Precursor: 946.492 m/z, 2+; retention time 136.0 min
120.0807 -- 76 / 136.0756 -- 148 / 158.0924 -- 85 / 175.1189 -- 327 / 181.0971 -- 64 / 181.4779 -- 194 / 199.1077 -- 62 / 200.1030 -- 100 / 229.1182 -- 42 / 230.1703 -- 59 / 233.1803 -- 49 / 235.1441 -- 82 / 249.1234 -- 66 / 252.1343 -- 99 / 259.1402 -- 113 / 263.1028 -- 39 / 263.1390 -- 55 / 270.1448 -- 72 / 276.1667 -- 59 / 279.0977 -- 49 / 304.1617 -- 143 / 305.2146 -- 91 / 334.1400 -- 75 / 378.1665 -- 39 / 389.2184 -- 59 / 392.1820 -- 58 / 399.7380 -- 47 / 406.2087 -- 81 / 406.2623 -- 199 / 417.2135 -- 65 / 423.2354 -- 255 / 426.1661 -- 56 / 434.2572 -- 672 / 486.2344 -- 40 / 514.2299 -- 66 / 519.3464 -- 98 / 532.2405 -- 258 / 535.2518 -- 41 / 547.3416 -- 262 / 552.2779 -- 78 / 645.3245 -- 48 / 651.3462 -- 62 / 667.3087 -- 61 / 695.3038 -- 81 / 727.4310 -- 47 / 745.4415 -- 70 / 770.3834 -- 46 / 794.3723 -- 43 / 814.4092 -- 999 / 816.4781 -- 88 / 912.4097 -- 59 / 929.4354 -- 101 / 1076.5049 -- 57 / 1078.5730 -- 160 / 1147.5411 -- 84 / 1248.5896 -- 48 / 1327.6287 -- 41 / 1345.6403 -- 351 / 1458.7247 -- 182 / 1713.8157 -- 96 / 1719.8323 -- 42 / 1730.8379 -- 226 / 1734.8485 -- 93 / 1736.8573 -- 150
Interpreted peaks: 120.0807 -> imm. F; 136.0756 -> imm. Y; 158.0924 -> y1-NH3; 175.1189 -> y1; 181.0971 -> internal PT-H2O; 199.1077 -> internal PT; 229.1182 -> internal VE; 235.1441 -> internal YV-CO; 249.1234 -> internal FT; 252.1343 -> internal PTA-H2O; 259.1402 -> y2-NH3; 263.1028 -> internal FD; 263.1390 -> internal YV; 270.1448 -> internal PTA; 276.1667 -> y2; 279.0977 -> internal DY; 305.2146 -> intact tag; 334.1400 -> internal AFD; 378.1665 -> internal DYV; 392.1820 -> internal YVE; 406.2087 -> y3-NH3; 406.2623 -> a1; 417.2135 -> internal PTAF; 423.2354 -> y3; 426.1661 -> internal FDY; 434.2572 -> b1; 519.3464 -> a2; 532.2405 -> internal PTAFD; 535.2518 -> y4-NH3; 547.3416 -> b2; 552.2779 -> y4; 651.3462 -> y5; 695.3038 -> internal PTAFDY; 727.4310 -> b4-H2O; 745.4415 -> b4; 814.4092 -> y6; 816.4781 -> b5; 912.4097 -> y7-NH3; 929.4354 -> y7; 1076.5049 -> y8; 1078.5730 -> b7; 1147.5411 -> y9; 1248.5896 -> y10; 1327.6287 -> y11-H2O; 1345.6403 -> y11; 1458.7247 -> y12
Shortlist: {"[TMTpro]-ELPTAFDYVEFTR": "99%"}
PTMs: a TMTpro tag on the N-terminus | Formula: C82[13C]7H131N17[15N]2O26 | Intensity explained: 80% | Bonds covered: 12 of 12 | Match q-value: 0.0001 | Precursor neutral mass: 1890.969 Da

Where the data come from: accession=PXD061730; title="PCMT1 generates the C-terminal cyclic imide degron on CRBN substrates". Species in the dataset: Homo sapiens and Mus musculus. Protein digestion was performed with trypsin. The peptide ions were fragmented by HCD; the mass spectrometer was Orbitrap Eclipse.